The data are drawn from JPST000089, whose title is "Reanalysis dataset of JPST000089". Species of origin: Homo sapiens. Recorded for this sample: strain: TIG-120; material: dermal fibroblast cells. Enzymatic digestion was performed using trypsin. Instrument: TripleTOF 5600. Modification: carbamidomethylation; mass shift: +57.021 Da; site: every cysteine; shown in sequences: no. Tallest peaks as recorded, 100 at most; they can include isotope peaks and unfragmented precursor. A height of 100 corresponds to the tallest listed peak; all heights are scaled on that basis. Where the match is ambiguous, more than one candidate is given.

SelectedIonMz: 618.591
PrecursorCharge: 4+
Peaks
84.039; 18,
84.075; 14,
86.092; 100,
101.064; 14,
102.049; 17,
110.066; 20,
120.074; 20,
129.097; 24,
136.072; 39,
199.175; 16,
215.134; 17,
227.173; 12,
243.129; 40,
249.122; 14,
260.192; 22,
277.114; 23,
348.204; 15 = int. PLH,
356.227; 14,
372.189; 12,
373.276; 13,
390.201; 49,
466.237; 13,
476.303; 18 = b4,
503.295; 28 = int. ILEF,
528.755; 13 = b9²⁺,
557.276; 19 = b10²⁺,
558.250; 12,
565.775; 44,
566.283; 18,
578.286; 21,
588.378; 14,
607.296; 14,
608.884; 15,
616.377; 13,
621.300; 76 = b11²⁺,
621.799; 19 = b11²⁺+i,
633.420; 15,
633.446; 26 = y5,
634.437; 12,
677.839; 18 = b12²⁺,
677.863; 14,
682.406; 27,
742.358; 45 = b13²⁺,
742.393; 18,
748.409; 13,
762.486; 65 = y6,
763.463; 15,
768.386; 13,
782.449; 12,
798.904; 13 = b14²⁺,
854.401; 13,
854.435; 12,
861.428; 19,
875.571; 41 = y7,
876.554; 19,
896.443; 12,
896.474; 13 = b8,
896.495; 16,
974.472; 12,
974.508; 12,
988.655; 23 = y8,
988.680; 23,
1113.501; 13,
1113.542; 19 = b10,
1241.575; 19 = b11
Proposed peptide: KPLHYAADCGQLEILEFLLLK
P(correct): 0.99
Mods: only the fixed ones
Theoretical neutral mass: 2470.3294 Da
Backbone bonds with an ion: 10 of 20
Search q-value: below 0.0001
Source protein: Myotrophin (MTPN, P58546)
Protein positions: 37-57
Neutral mass: 2470.335 Da
Residues the ladder does not order: K1-H4, Y5-D8, F17-K21